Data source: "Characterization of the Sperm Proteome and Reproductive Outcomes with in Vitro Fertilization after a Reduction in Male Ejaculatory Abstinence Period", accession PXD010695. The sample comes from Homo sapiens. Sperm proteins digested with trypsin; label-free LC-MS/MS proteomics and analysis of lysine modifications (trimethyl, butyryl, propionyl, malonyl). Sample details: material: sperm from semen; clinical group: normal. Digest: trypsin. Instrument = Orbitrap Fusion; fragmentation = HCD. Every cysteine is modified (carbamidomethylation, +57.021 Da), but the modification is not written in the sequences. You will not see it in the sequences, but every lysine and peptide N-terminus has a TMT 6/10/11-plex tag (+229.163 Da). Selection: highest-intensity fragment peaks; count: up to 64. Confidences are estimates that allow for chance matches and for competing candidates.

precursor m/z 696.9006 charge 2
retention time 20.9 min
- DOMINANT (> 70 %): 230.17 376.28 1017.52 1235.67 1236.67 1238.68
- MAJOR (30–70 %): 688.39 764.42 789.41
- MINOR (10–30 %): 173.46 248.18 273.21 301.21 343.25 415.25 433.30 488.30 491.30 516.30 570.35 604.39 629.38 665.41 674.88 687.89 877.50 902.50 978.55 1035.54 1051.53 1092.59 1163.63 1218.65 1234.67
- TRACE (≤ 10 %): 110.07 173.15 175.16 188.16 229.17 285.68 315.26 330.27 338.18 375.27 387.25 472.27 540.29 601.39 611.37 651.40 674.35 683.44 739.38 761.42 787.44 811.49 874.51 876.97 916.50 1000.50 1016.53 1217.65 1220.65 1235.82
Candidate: ANTLCIDK
Confidence: very strong
Elemental formula: C54[13C]8H107N13[15N]2O18S
Calculated monoisotopic mass: 1391.7848 Da
Intensity explained: 55%
Backbone bonds with an ion: 7 of 7
Protein match: Tektin-5 (TEKT5, Q96M29)
Protein's organism: Homo sapiens
Observed mass: 1391.787 Da
Assignments:
cleaved tag: 230.17
a1: 273.21
b1: 301.21
y1: 376.28
a2: 387.25
b2: 415.25
a3: 488.30
y2: 491.30
b3: 516.30
a4: 601.39
y3: 604.39
b4-H2O: 611.37
b4: 629.38
precursor-H2O++: 687.89
precursor-NH3++: 688.39
a5: 761.42
y4: 764.42
b5: 789.41
a6: 874.51
y5: 877.50
b6: 902.50
y6: 978.55
b7-NH3: 1000.50
b7: 1017.52
y7: 1092.59